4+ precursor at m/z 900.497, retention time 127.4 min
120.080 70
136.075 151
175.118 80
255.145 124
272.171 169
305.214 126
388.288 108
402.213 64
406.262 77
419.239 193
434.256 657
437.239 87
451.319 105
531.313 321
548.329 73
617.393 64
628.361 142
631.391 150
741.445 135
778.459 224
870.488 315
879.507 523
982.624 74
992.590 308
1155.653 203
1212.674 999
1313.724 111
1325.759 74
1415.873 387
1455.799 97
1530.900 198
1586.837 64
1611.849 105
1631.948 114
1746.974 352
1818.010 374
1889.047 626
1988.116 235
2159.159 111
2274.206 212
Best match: (tmtpro)-EPPLELK(tmtpro)DTDAAVGDNIGYITFVLFPR
Match confidence: firm
Other contenders: none close
Chemical formula: C154[13C]14H262N34[15N]4O48 | Explained intensity: 91% | Cleavages seen: 22 of 26 | Species: Mus musculus | Order not fixed by the main ion series: L6-K7, G14-N16, V23-L24
Peak identities: {"F immonium": 120.080, "Y immonium": 136.075, "y1+": 175.118, "y2-NH3+": 255.145, "y2+": 272.171, "intact tag": 305.214, "y3-NH3+": 402.213, "a1+": 406.262, "y3+": 419.239, "b1+": 434.256, "int. PPLE": 437.239, "b2+": 531.313, "b3+": 628.361, "y5+": 631.391, "b4+": 741.445, "y6+": 778.459, "b5+": 870.488, "y7+": 879.507, "int. PPLELK(tmtpro)": 982.624, "y8+": 992.590, "y9+": 1155.653, "y10+": 1212.674, "y11+": 1325.759, "b7+": 1415.873, "b8+": 1530.900, "y14+": 1611.849, "b9+": 1631.948, "b10+": 1746.974, "b11+": 1818.010, "b12+": 1889.047, "b13+": 1988.116, "b16+": 2274.206}

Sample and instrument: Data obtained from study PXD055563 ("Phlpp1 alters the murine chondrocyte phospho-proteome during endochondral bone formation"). Sample from Mus musculus. Experimental condition: material: chondrocytes; extract: total protein (unenriched); fraction: 10. Peptides were produced with trypsin as the protease. Instrument for these spectra: Orbitrap Fusion Lumos.